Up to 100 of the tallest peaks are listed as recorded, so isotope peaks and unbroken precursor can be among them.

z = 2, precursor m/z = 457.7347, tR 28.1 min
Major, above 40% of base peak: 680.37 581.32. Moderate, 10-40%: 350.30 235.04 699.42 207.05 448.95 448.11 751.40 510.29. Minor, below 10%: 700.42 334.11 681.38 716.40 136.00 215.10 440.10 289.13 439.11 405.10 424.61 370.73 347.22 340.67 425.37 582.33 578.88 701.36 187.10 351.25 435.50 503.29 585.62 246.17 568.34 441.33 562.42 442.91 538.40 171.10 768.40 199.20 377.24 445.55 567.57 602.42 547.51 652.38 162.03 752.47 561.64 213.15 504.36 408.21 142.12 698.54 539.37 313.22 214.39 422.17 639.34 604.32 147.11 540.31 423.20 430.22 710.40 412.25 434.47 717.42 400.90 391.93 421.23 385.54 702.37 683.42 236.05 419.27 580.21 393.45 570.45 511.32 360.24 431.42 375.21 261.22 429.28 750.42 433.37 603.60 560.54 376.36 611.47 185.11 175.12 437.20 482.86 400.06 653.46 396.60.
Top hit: YAVAYAEK (confidence 99%)
Mass error: +0.3 ppm
Bond coverage: 5 of 7
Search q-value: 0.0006
Measured neutral mass: 913.455 Da
Ion assignments:
m/z 347.22: y3
m/z 510.29: y4
m/z 581.32: y5
m/z 680.37: y6
m/z 340.67: y6 2+
m/z 751.40: y7
m/z 235.04: b2
m/z 334.11: b3
m/z 405.10: b4
m/z 207.05: a2
m/z 448.95: p-H2O 2+
m/z 511.32: y4 iso1
m/z 582.33: y5 iso1
m/z 681.38: y6 iso1
m/z 752.47: y7 iso1

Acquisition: The protein sample was treated with trypsin for digestion. Fragmentation was carried out by CID, with LTQ Orbitrap Velos as the instrument. The fragment scans are low resolution (about ±0.5 m/z).